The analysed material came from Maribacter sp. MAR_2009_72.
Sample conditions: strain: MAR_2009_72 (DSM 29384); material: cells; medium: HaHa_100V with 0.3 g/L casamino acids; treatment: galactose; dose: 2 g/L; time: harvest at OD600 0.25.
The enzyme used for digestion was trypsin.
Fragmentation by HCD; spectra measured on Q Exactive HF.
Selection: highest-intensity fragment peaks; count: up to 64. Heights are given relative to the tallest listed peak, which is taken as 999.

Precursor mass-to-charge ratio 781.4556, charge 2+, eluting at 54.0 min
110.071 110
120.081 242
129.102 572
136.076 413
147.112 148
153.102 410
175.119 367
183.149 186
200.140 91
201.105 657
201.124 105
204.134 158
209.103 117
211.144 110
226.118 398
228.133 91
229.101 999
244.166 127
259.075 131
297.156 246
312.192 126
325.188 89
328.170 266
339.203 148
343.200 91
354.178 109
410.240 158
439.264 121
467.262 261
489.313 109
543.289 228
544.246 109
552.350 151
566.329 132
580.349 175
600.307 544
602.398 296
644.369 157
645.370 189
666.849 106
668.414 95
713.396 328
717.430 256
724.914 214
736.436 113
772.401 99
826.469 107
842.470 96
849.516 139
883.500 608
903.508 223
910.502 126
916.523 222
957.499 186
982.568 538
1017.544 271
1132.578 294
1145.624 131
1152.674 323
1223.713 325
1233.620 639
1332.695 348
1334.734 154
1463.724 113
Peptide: LPQAGIVGIIGPNGAGK (very high, 99%)
PTMs: none
Elemental formula: C70H120N20O20
Calculated monoisotopic mass: 1560.8988 Da
Precursor error: -1.4 ppm
Matched intensity: 41%
Bonds covered: 13 of 16
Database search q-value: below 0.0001
Neutral mass: 1560.897 Da
Residues whose order the peaks leave open: P12-A15
Peak identities: 129.102 [y1-H2O], 147.112 [y1], 183.149 [a2], 204.134 [y2], 211.144 [b2], 297.156 [internal-PQA], 339.203 [b3], 354.178 [internal-PQAG], 410.240 [b4], 439.264 [a5], 467.262 [b5], 543.289 [y6], 552.350 [a6], 566.329 [internal-PQAGIV], 580.349 [b6], 600.307 [y7], 713.396 [y8], 724.914 [y16²⁺], 736.436 [b8], 849.516 [b9], 883.500 [y10], 982.568 [y11], 1152.674 [y13], 1223.713 [y14], 1334.734 [y15-NH3]